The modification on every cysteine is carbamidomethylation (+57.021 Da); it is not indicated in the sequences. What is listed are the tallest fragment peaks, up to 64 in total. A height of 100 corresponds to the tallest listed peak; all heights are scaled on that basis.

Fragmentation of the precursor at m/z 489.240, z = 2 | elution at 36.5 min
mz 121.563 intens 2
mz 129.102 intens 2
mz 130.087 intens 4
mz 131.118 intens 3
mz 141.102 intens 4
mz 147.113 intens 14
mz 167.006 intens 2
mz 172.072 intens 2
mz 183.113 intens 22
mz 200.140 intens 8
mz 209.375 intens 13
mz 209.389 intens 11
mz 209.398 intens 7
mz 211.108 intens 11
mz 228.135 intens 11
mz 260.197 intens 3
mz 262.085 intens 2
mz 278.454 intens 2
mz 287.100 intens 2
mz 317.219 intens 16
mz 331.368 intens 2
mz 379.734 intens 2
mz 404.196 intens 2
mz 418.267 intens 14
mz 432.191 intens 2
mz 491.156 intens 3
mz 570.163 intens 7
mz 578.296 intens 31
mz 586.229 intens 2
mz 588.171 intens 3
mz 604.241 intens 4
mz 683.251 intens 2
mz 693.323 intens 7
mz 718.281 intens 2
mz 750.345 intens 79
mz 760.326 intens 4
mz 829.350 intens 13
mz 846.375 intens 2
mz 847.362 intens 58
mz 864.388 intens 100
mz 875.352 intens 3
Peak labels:
147.113 → y(1) +K
260.197 → y(2) +I
317.219 → y(3) +G
418.267 → y(4) +T
578.296 → y(5) +C
693.323 → y(6) +N(deam)
750.345 → y(7) +G
864.388 → y(8) +N
228.135 → b(2) +IN
718.281 → b(7)
129.102 → y(1)-H2O
130.087 → y(1)-NH3
846.375 → y(8)-H2O
847.362 → y(8)-NH3
211.108 → b(2)-NH3
200.140 → a(2)
172.072 → NG internal
262.085 → CT internal
287.100 → NGN(deam) internal
432.191 → CTGI internal
Rank 1: INGN(deam)CTGIK
Confidence: 0.99
Matched intensity: 77%
Backbone bonds with an ion: 8 of 8
Precursor neutral mass: 976.465 Da

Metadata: This one is from Homo sapiens. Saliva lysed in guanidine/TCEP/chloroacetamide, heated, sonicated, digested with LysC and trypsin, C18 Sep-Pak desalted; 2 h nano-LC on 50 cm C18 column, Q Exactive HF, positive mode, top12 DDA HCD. Sample conditions: material: stimulated saliva; extract: LysC and trypsin digest; method: nano-LC C18 reversed phase, Q Exactive HF, top12 DDA HCD. Enzyme used for proteolysis: trypsin. Note that fragmentation was by HCD.